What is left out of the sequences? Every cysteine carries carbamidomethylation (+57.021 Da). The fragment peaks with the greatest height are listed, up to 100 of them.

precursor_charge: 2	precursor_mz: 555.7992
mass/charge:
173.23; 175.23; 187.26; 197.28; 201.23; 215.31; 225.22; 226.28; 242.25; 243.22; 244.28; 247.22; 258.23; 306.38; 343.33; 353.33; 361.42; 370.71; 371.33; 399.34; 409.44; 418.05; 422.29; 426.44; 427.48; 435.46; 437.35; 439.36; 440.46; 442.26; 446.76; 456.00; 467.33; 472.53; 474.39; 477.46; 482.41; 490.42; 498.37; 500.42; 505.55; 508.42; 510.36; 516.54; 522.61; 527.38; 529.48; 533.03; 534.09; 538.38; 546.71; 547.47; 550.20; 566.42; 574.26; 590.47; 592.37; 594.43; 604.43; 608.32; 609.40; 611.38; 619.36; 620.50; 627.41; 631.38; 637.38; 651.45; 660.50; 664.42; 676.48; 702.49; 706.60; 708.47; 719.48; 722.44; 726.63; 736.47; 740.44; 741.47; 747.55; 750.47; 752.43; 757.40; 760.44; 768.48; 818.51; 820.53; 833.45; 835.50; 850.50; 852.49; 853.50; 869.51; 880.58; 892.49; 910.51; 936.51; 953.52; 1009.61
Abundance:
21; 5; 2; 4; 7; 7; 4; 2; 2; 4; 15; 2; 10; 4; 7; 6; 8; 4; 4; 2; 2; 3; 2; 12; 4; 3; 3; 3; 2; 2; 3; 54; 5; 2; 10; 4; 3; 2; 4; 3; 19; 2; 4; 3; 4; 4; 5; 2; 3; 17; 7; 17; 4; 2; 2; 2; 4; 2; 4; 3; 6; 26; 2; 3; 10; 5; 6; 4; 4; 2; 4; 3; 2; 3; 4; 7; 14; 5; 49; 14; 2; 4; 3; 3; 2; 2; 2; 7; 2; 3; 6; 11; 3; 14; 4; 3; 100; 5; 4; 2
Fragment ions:
175.23	y1 +R
474.39	y4 +LAD
611.38	y5 +H
740.44	y6 +E
910.51	y8 +GI
456.00	y8^2
1009.61	y9 +V
505.55	y9^2
201.23	b2 +TV
258.23	b3 +G
371.33	b4 +I
500.42	b5 +E
637.38	b6 +H
750.47	b7 +L
936.51	b9 +AD
835.50	y7-18
353.33	b4-18
482.41	b5-18
619.36	b6-18
173.23	a2
741.47	y6 isotope
Suggested sequence: TVGIEHLADR
Confidence: very strong
Modified residues: none | Calculated monoisotopic mass: 1109.5829 Da | Explained intensity: 50% | Backbone bonds with an ion: 8 of 9 | Neutral mass: 1109.584 Da | Order not shown by the fragments: A8-D9

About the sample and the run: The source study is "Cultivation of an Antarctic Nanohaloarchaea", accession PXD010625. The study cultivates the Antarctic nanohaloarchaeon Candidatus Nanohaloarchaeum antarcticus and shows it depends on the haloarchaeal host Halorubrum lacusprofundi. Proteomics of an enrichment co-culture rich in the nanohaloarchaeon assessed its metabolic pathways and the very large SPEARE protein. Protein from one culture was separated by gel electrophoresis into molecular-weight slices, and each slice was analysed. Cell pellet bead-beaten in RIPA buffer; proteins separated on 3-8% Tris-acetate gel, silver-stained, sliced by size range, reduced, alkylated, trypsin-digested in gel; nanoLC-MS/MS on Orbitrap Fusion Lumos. Experimental condition: run type: fraction series; organism: Candidatus Nanohaloarchaeum antarcticus with Halorubrum lacusprofundi (enrichment co-culture); material: cells (whole cell protein extract); extract: SDS-PAGE gel slice, in-gel trypsin digest; fraction: gel slice below 52 kDa. Proteins were digested with trypsin. Source instrument: Orbitrap Fusion Lumos. Fragment tolerance: 0.5 m/z.